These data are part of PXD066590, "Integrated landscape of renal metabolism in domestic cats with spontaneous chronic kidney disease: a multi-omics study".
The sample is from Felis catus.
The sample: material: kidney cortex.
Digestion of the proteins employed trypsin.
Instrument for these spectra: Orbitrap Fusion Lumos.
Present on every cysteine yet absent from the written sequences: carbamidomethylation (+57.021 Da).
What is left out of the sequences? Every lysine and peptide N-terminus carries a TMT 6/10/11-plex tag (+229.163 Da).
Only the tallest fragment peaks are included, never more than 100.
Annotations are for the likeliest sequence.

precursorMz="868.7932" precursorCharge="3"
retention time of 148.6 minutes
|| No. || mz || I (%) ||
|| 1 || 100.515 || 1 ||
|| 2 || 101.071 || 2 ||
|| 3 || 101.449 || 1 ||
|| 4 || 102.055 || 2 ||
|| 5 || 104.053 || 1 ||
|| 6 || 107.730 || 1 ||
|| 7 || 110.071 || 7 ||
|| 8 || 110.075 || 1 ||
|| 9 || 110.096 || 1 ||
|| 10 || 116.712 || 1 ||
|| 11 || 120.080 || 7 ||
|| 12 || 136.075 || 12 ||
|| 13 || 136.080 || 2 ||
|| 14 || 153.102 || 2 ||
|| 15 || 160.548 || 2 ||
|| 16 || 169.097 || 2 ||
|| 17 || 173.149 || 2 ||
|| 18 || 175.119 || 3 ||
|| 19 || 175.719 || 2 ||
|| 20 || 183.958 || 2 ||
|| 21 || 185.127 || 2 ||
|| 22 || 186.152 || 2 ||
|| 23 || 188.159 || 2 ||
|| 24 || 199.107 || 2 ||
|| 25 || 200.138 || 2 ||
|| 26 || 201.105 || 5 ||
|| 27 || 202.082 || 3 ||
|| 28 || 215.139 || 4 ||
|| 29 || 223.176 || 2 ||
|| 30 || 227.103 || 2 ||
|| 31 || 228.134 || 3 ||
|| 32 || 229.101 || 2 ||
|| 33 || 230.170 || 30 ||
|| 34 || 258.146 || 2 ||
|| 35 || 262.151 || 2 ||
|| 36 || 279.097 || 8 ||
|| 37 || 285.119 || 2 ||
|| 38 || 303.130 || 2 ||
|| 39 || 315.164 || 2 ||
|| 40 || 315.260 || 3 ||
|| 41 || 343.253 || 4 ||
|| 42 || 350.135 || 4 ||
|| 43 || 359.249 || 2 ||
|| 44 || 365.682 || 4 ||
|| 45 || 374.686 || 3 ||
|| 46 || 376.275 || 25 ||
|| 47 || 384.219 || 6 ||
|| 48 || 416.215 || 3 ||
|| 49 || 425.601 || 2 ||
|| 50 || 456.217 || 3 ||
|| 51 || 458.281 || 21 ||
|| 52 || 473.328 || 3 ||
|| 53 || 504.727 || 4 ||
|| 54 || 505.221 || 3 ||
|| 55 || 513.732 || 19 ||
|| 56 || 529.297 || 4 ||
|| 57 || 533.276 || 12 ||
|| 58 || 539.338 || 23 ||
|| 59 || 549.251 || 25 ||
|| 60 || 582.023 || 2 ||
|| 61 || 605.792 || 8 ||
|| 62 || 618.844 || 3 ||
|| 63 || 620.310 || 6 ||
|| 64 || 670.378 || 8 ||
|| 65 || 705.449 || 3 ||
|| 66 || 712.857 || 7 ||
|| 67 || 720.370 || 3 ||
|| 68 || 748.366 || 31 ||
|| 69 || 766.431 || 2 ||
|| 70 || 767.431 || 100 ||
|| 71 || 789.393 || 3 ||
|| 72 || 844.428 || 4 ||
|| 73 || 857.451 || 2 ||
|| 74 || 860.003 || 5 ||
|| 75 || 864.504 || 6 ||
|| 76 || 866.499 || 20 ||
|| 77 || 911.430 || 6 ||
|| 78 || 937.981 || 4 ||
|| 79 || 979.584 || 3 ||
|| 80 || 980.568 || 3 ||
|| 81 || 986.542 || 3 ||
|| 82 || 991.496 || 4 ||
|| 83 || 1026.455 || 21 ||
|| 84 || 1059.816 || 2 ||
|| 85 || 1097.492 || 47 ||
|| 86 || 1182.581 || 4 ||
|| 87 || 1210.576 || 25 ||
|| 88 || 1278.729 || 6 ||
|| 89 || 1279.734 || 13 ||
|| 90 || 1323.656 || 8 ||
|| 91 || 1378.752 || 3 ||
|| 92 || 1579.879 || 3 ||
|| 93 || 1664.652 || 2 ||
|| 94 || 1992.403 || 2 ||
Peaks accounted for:
376.275  y1
539.338  y2
670.378  y3
767.431  y4
384.219  y4(2+)
866.499  y5
979.584  y6
533.276  b3
620.310  b4
748.366  b5
911.430  b6
1026.455  b7
1097.492  b8
1210.576  b9
1323.656  b10
359.249  y1-NH3
720.370  a5
1182.581  a9
185.127  internal-AL
200.138  internal-NL-CO
201.105  internal-PM-CO
202.082  internal-SN
215.139  internal-IT
228.134  internal-NL
229.101  internal-PM
279.097  internal-YD
285.119  internal-TSN-H2O
303.130  internal-TSN
315.164  internal-SNL
350.135  internal-YDA
416.215  internal-ITSN
101.071  immonium Q
104.053  immonium M
136.075  immonium Y
230.170  whole tag
Proposed peptide: TSDSQYDALITSNLVPMYK (very high)
Modified residues: only the fixed ones
Calculated mass: 2603.3559 Da
Share of listed intensity explained: 65%
Bond coverage: 14 of 18
Source protein: Ectonucleotide pyrophosphatase/phosphodiesterase family member 3 (ENPP3, A0ABI7XG65)
Location: 700-718
Organism: Felis catus
Measured neutral mass: 2603.358 Da